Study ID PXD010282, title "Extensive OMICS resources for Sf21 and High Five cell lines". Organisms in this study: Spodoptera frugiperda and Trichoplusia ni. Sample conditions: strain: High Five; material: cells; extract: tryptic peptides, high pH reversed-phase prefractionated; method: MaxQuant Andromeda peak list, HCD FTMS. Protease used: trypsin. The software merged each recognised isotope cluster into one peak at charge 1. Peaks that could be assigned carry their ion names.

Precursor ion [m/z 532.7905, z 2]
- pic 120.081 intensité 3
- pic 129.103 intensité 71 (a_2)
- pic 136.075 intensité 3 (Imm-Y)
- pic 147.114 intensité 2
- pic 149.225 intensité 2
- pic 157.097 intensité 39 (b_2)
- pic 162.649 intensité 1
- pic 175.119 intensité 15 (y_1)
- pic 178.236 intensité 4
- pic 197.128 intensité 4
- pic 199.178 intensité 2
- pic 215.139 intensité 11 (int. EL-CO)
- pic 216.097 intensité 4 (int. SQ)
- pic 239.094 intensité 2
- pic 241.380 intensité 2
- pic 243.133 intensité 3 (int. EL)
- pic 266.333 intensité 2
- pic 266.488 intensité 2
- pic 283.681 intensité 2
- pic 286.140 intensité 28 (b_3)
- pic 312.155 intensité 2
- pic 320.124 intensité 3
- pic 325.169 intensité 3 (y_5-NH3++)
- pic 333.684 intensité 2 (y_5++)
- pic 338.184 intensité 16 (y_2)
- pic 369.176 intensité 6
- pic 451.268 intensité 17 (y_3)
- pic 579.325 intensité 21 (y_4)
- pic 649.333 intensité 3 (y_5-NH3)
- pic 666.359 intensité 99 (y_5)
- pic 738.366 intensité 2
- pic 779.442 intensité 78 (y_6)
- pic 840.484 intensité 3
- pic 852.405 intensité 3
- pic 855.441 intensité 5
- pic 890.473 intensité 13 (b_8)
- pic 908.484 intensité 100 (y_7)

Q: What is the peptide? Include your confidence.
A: GVELSQLYR
Probability correct: 0.99

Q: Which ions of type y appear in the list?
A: y1, y2, y3, y4, y5, y6 and y7.